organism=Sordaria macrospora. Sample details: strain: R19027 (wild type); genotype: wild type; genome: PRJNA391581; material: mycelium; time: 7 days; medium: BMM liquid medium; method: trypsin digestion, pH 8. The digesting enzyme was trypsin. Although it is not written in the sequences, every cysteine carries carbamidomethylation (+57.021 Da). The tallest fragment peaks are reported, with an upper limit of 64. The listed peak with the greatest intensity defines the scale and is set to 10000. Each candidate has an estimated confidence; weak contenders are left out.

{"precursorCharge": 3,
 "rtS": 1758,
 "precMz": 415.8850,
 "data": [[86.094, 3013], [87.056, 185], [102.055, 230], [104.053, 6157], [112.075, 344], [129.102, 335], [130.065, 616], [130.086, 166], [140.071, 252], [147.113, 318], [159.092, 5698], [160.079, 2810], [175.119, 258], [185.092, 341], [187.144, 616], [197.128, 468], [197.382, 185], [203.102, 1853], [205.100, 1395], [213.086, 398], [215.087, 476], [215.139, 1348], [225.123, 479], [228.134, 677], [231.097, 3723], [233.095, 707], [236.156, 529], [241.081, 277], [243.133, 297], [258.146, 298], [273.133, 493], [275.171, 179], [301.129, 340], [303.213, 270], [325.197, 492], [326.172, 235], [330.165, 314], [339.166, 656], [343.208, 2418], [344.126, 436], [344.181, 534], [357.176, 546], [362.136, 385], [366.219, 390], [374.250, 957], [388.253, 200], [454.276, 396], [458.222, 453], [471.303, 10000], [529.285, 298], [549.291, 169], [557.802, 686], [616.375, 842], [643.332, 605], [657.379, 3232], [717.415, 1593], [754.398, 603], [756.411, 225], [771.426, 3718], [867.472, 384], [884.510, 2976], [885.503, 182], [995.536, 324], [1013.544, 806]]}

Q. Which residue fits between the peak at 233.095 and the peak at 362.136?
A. The step is 129.041; glutamate (E) has residue mass 129.043 and matches it.

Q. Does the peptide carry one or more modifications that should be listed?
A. Nope.

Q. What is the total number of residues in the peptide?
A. Peptide length = 10 residues.

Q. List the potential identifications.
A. MTELNWPARK
Conf.: 99%
Competing matches: n/a

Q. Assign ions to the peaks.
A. 147.113 [y1], 303.213 [y2], 374.250 [y3], 471.303 [y4], 236.156 [y4²⁺], 657.379 [y5], 771.426 [y6], 884.510 [y7], 1013.544 [y8], 557.802 [y9²⁺], 233.095 [b2], 362.136 [b3], 129.102 [y1-H2O], 130.086 [y1-NH3], 454.276 [y4-NH3], 754.398 [y6-NH3], 867.472 [y7-NH3], 995.536 [y8-H2O], 549.291 [y9-NH3²⁺], 215.087 [b2-H2O], 344.126 [b3-H2O], 205.100 [a2], 203.102 [int(TE-CO)], 213.086 [int(TE-H2O)], 215.139 [int(EL-CO)], 225.123 [int(EL-H2O)], 228.134 [int(LN)], 231.097 [int(TE)], 243.133 [int(EL)], 273.133 [int(NW-CO)], 301.129 [int(NW)], 325.197 [int(PAR)], 326.172 [int(TEL-H2O)], 339.166 [int(ELN-H2O)], 344.181 [int(TEL)], 357.176 [int(ELN)], 458.222 [int(TELN)], 86.094 [imm L/I], 87.056 [imm N], 102.055 [imm E], 104.053 [imm M], 159.092 [imm W]

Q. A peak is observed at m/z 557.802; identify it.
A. The identity of the m/z 557.802 peak is y9²⁺: the last 9 residues (TELNWPARK), charge 2+.

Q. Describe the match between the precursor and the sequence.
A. Since the calculated m/z is 415.8851, the error works out to -0.3 ppm.